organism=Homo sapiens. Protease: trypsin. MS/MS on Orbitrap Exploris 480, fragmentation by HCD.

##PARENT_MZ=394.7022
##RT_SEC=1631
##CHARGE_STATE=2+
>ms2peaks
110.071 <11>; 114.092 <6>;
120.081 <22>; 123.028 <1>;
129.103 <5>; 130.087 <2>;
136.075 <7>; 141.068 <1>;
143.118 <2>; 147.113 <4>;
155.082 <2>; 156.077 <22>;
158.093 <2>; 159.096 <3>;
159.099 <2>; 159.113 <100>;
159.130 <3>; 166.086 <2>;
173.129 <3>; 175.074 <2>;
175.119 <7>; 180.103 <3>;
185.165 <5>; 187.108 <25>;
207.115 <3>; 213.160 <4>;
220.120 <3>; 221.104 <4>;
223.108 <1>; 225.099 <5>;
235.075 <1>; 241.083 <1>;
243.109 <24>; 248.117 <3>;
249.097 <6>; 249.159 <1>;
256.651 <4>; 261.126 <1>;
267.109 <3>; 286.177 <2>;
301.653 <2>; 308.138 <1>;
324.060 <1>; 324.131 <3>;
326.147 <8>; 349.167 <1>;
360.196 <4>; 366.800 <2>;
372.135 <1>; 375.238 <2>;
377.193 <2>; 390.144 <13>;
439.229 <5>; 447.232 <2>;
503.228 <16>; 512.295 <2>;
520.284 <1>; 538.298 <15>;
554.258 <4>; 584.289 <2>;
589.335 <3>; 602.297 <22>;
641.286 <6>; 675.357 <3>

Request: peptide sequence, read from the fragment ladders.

In neutral form, the 2+ precursor at m/z 394.7022 has a mass of 787.390 Da.

Stepping through the y ions from the C-terminus, beginning from water plus a proton (19.018):
y1 156.077: +137.059 = H
y2 243.109: +87.032 = S
y3 390.144: +147.035 = M(+15.99)
y4 503.228: +113.084 = L/I
y5 602.297: +99.069 = V
The last y ion falls 186.10 short of MH+, which corresponds to a gap consistent with S + V

b ladder, read from the N-terminal end, beginning with a proton (1.007):
b2 187.108: +186.101 = a gap consistent with S + V
b3 286.177: +99.069 = V

These singly charged ions give only part of the sequence: [186.101 Da]VLM[Oxidation]SH. Any L could be I.

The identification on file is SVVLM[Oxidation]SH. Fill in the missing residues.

186.101 Da is SV, whose residues add up to 186.100.
Total: 787.390 Da calculated, 787.390 Da from the precursor.

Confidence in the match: confident, 98%
Identified fragments: a2 at 159.113, b2 at 187.108, y2 at 243.109, y5 at 602.297, y1 at 156.077, y4 at 503.228, y5-CH4SO at 538.298, y3 at 390.144, imm H at 110.071, y3-CH4SO at 326.147, y2-H2O at 225.099, y4-CH4SO at 439.229, int. VL-CO at 185.165, int. VL at 213.160, int. VLM[Oxidation] at 360.196, b3 at 286.177, y5-H2O at 584.289, y5 2+ at 301.653, y3-H2O at 372.135, int. LM[Oxidation] at 261.126, int. M[Oxidation]S at 235.075